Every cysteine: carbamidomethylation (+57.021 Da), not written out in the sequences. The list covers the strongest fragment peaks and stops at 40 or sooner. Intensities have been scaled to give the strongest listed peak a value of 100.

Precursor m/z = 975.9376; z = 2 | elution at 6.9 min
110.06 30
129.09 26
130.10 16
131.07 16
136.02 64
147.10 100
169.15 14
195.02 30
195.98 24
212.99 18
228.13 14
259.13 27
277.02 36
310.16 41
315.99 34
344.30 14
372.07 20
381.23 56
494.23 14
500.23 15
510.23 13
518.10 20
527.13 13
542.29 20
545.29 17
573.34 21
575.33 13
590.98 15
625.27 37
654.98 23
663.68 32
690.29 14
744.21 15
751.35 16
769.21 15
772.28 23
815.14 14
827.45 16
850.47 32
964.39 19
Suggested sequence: EM(+15.99)IQHCVNANIDEAYK
Confidence: near certain
Chemical formula: C81H127N23O29S2; Precursor error: -0.3 ppm; Matched intensity: 49%; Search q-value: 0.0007; Precursor neutral mass: 1949.861 Da; Order not fixed by the main ion series: E1-M2, I3-Q4, H5-I11
Annotated peaks:
110.06 30 H immonium
129.09 26 y1-18
130.10 16 ?
131.07 16 ?
136.02 64 Y immonium
147.10 100 y1
169.15 14 ?
195.02 30 ?
195.98 24 ?
212.99 18 ?
228.13 14 ?
259.13 27 b2-18
277.02 36 b2
310.16 41 y2
315.99 34 ?
344.30 14 ?
372.07 20 b3-18
381.23 56 y3
494.23 14 ?
500.23 15 b4-18
510.23 13 y4
518.10 20 b4
527.13 13 ?
542.29 20 ?
545.29 17 ?
573.34 21 ?
575.33 13 ?
590.98 15 ?
625.27 37 y5
654.98 23 ?
663.68 32 ?
690.29 14 ?
744.21 15 ?
751.35 16 ?
769.21 15 ?
772.28 23 ?
815.14 14 ?
827.45 16 ?
850.47 32 ?
964.39 19 ?

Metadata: Protein cleavage by trypsin. The mass spectrometer used for acquisition was Orbitrap Fusion Lumos. Expect fragment mass errors of up to 0.5 m/z.